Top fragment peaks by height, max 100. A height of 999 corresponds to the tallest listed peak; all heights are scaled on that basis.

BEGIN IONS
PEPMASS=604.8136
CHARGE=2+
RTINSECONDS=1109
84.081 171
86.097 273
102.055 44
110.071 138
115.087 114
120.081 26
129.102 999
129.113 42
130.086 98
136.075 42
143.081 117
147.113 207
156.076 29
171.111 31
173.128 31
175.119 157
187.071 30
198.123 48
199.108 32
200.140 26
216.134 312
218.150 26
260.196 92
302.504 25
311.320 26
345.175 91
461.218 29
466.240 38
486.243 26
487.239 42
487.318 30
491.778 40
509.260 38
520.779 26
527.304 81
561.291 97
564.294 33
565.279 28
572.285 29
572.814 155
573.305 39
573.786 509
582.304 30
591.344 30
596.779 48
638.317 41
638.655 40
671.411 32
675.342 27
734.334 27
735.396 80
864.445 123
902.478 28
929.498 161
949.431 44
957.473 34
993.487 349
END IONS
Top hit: SKEETM(+15.99)NILK - secure
Modified residues: oxidation on M6 | Formula: C50H89N13O19S | Bonds covered: 7 of 9 | Source protein: G domain-containing protein (100119416, A0A7M7G4G5) | Protein's organism: Nasonia vitripennis | Observed mass: 1207.613 Da | Order not shown by the fragments: T5-M6, N7-I8
Fragment annotation: K-NH3 immonium (84.081) | L/I immonium (86.097) | E immonium (102.055) | y1-H2O+ (129.102) | y1-NH3+ (130.086) | y1+ (147.113) | b2-H2O+ (198.123) | b2-NH3+ (199.108) | b2+ (216.134) | y2+ (260.196) | b3+ (345.175) | y4+ (487.318) | y9++ (561.291) | precursor-CH4SO++ (572.814) | y6+ (735.396) | y7+ (864.445) | b8+ (949.431) | y8+ (993.487)

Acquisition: The sample was taken from Nasonia vitripennis. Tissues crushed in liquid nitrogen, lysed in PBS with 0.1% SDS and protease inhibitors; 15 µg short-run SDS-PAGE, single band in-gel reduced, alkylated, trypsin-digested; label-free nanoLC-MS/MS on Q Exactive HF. Protease used: trypsin. The instrument in this experiment was Q Exactive HF.